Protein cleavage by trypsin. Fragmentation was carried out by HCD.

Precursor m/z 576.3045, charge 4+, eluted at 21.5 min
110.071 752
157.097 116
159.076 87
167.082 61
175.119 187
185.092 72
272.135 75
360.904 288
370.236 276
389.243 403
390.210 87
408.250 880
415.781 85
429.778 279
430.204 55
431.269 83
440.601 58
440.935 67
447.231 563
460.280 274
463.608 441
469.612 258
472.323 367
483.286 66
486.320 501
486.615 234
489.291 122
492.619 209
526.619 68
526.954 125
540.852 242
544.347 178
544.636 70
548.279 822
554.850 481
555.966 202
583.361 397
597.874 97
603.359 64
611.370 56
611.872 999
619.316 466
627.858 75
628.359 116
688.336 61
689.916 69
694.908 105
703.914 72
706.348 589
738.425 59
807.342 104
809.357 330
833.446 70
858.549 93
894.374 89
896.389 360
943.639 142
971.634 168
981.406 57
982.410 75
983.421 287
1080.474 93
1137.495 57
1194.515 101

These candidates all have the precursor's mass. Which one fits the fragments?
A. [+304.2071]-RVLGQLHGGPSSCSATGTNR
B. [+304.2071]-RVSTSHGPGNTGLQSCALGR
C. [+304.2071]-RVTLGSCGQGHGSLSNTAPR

Option A. Compare the matched b and y ions: 25 for A, 1 for B and 1 for C.

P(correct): 99%
Peak annotations: imm(H) at 110.071, internal-PS-CO at 157.097, internal-SA at 159.076, internal-PS-H2O at 167.082, y1 at 175.119, internal-PS at 185.092, y2-NH3 at 272.135, b7^3 at 370.236, b8^3 at 389.243, y3 at 390.210, b9^3 at 408.250, b5^2 at 429.778, y4-NH3 at 430.204, b10^3 at 440.601, b10^3 13C at 440.935, y4 at 447.231, b11^3 at 469.612, b6^2 at 486.320, y5 at 548.279, b7^2 at 554.850, b8^2 at 583.361, b9-NH3^2 at 603.359, b9^2 at 611.872, y6 at 619.316, y7-H2O at 688.336, b11-H2O^2 at 694.908, b11^2 at 703.914, y7 at 706.348, b12-H2O^2 at 738.425, y8 at 809.357, b14-H2O^2 at 833.446, b5 at 858.549, y9 at 896.389, a6 at 943.639, b6 at 971.634, y10 at 983.421, y11 at 1080.474, y12 at 1137.495, y13 at 1194.515